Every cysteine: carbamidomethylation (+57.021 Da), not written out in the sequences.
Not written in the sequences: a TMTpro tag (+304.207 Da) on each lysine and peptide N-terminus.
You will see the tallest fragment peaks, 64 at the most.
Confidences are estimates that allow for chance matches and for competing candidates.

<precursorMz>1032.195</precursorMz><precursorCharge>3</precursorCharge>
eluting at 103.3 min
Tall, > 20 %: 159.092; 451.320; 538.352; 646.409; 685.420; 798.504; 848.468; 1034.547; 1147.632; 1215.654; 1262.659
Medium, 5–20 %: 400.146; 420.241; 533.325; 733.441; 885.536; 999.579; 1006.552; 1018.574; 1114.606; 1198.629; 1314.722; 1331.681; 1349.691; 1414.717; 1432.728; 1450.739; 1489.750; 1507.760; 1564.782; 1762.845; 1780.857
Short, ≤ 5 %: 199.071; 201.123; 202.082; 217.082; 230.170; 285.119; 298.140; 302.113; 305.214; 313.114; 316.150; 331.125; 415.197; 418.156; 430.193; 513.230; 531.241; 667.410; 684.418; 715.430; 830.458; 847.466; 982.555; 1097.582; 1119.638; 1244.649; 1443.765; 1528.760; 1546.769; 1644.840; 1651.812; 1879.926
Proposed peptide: DLLSDWLDSTGGSEVTDNSIFSK [confident, 99%]
Mods: only the fixed ones | Elemental formula: C123[13C]14H214N28[15N]4O48 | Intensity explained: 96% | Bond coverage: 22 of 22 | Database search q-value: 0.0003 | Observed mass: 3093.563 Da
Explained peaks:
- immonium W, 159.092
- int SE-H2O, 199.071
- int LS, 201.123
- int NS, 202.082
- int SE, 217.082
- int LSD-H2O, 298.140
- int DW, 302.113
- intact tag, 305.214
- int TDN-H2O, 313.114
- int LSD, 316.150
- int TDN, 331.125
- int DWL, 415.197
- int TDNS, 418.156
- b1, 420.241
- int VTDN, 430.193
- y1, 451.320
- b2, 533.325
- y2, 538.352
- b3, 646.409
- y3-H2O, 667.410
- y3, 685.420
- b4-H2O, 715.430
- b4, 733.441
- y4, 798.504
- b5-H2O, 830.458
- b5, 848.468
- y5, 885.536
- y6-NH3, 982.555
- y6, 999.579
- a6, 1006.552
- b6, 1034.547
- y7-NH3, 1097.582
- y7, 1114.606
- a7, 1119.638
- b7, 1147.632
- y8-NH3, 1198.629
- y8, 1215.654
- b8-H2O, 1244.649
- b8, 1262.659
- y9, 1314.722
- b9-H2O, 1331.681
- b9, 1349.691
- b10-H2O, 1432.728
- y10, 1443.765
- b10, 1450.739
- b11-H2O, 1489.750
- b11, 1507.760
- b12-H2O, 1546.769
- b12, 1564.782
- y13, 1644.840
- b13, 1651.812
- b14-H2O, 1762.845
- b14, 1780.857
- b15, 1879.926

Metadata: The sample analysed here came from Rattus norvegicus. The sample: material: hippocampus; time: aged (70 weeks old at start); tmt mix: ethanol gavage and water gavage rats; fraction: 2. Proteins were cut into peptides with trypsin. Instrument used: Q Exactive HF.